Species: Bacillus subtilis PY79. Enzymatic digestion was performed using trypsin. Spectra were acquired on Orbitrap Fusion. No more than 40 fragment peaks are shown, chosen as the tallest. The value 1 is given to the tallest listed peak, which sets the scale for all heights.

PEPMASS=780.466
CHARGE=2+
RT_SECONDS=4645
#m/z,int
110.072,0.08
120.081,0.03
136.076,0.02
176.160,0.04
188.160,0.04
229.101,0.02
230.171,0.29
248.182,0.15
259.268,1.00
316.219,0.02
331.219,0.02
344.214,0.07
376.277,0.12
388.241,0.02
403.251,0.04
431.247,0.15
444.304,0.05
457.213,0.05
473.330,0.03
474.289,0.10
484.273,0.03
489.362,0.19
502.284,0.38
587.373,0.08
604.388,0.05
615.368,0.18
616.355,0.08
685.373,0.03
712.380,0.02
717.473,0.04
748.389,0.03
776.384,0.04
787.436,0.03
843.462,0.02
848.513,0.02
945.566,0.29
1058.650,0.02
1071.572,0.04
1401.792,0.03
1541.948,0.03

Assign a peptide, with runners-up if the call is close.
[TMT6plex]-NSAIPMLDLK[TMT6plex]
Assignment confidence: 0.99

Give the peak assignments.
229.101 is internal-PM | 230.171 is intact tag | 316.219 is a1 | 344.214 is b1 | 376.277 is y1 | 403.251 is a2 | 431.247 is b2 | 457.213 is internal-PMLD | 474.289 is a3 | 484.273 is b3-H2O | 489.362 is y2 | 502.284 is b3 | 587.373 is a4 | 604.388 is y3 | 615.368 is b4 | 717.473 is y4 | 843.462 is b6 | 848.513 is y5 | 945.566 is y6 | 1058.650 is y7 | 1071.572 is b8

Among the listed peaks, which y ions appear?
y1, y2, y3, y4, y5, y6 and y7.

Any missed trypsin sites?
Zero missed sites.